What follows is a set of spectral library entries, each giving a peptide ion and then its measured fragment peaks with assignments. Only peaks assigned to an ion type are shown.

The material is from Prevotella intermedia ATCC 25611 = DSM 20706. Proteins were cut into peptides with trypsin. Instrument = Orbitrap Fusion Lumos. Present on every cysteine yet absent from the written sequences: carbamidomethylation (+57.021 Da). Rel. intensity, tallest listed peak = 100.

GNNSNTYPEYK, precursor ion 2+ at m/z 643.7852
129.102 | 44 y1-H2O; 130.086 | 12 y1-NH3; 136.075 | 64 imm. Y; 147.112 | 32 y1; 172.072 | 27 b2; 310.176 | 39 y2;
536.272 | 100 y4; 699.334 | 29 y5; 800.382 | 29 y6; 1001.454 | 20 y8
How sure: 0.99

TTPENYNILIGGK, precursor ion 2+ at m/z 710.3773
102.055 | 9 imm. E; 129.102 | 21 y1-H2O; 130.086 | 40 y1-NH3; 147.112 | 26 y1; 175.107 | 35 a2; 199.107 | 48 internal TP;
203.102 | 23 b2; 204.133 | 17 y2; 227.102 | 58 internal PE; 261.155 | 92 y3; 341.145 | 35 internal PEN; 374.239 | 32 y4;
487.324 | 50 y5; 504.211 | 23 internal PENY; 609.330 | 100 y11(2+); 714.451 | 22 y7; 731.334 | 33 internal PENYNI; 877.513 | 21 y8;
991.556 | 59 y9; 1120.600 | 44 y10; 1217.652 | 49 y11
How sure: 0.99

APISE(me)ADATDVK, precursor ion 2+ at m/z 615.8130
86.096 | 38 imm. L/I; 101.107 | 4 imm. K; 129.102 | 39 y1-H2O; 130.086 | 12 y1-NH3; 141.102 | 34 a2; 147.112 | 31 y1;
169.097 | 60 b2; 246.181 | 31 y2; 254.187 | 4 a3; 282.181 | 8 b3; 298.176 | 7 internal PIS; 302.135 | 4 internal SE(me)A;
361.208 | 10 y3; 369.214 | 7 b4; 462.255 | 11 y4; 533.293 | 17 y5; 571.289 | 4 y11-H2O(2+); 580.297 | 16 y11(2+);
648.321 | 14 y6; 719.357 | 22 y7; 862.414 | 18 y8; 931.437 | 7 y9-H2O; 949.446 | 100 y9; 985.452 | 5 b10;
1062.530 | 28 y10
How sure: 0.90

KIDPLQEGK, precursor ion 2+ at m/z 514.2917
84.044 | 3 imm. E-H2O; 84.080 | 44 imm. K-NH3; 86.096 | 28 imm. L/I; 101.070 | 5 imm. Q; 101.106 | 11 a1; 102.054 | 3 imm. E;
129.101 | 100 y1-H2O; 130.085 | 8 y1-NH3; 147.112 | 20 y1; 186.123 | 4 y2-H2O; 204.133 | 20 y2; 214.191 | 2 a2;
224.175 | 3 b2-H2O; 225.159 | 3 b2-NH3; 242.185 | 7 b2; 258.108 | 4 internal QE; 315.165 | 6 y3-H2O; 326.170 | 4 internal IDP;
329.217 | 4 a3; 333.177 | 9 y3; 336.187 | 2 y6(2+); 339.202 | 10 b3-H2O; 340.186 | 7 b3-NH3; 357.212 | 21 b3;
443.224 | 5 y4-H2O; 444.207 | 6 y4-NH3; 454.230 | 4 internal DPLQ; 461.234 | 9 y4; 468.244 | 8 internal PLQE; 505.779 | 13 parent-NH3(2+);
525.265 | 2 internal PLQEG; 567.353 | 3 b5; 574.318 | 4 y5; 653.363 | 2 y6-H2O; 654.347 | 2 y6-NH3; 671.371 | 76 y6;
768.386 | 2 y7-H2O; 786.398 | 46 y7; 824.452 | 5 b7; 881.469 | 3 b8; 899.482 | 22 y8
How sure: 0.99

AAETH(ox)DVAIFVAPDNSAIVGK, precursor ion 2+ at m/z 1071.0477
115.086 | 4 a2; 129.102 | 7 y1-H2O; 143.081 | 11 b2; 147.112 | 9 y1; 201.086 | 5 internal AE; 204.134 | 26 y2;
213.086 | 8 internal PD; 272.124 | 9 b3; 273.119 | 5 internal NSA; 302.134 | 4 internal AET; 303.202 | 25 y3; 327.129 | 22 internal PDN;
366.140 | 12 internal ETH(ox)-H2O; 370.135 | 9 internal TH(ox)D; 373.171 | 9 b4; 384.151 | 4 internal ETH(ox); 386.203 | 6 internal NSAI; 398.167 | 5 internal APDN;
414.161 | 16 internal PDNS; 416.286 | 21 y4; 439.193 | 12 internal H(ox)DVA; 455.188 | 12 internal AETH(ox); 469.204 | 12 internal TH(ox)DV; 485.198 | 39 internal PDNSA;
487.323 | 11 y5; 526.225 | 16 b5; 574.354 | 10 y6; 598.282 | 38 internal PDNSAI; 623.241 | 9 b6-H2O; 641.252 | 24 b6;
688.398 | 16 y7; 712.325 | 28 a7; 722.309 | 16 b7-H2O; 740.320 | 51 b7; 783.362 | 11 a8; 793.346 | 14 b8-H2O;
811.357 | 51 b8; 882.464 | 5 y9-H2O; 883.454 | 5 y9-NH3; 896.445 | 6 a9; 900.477 | 100 y9; 906.431 | 7 b9-H2O;
924.440 | 20 b9; 953.504 | 5 y10-H2O; 971.514 | 81 y10; 1217.651 | 64 y12; 1330.734 | 16 y13; 1401.769 | 17 y14
How sure: 0.90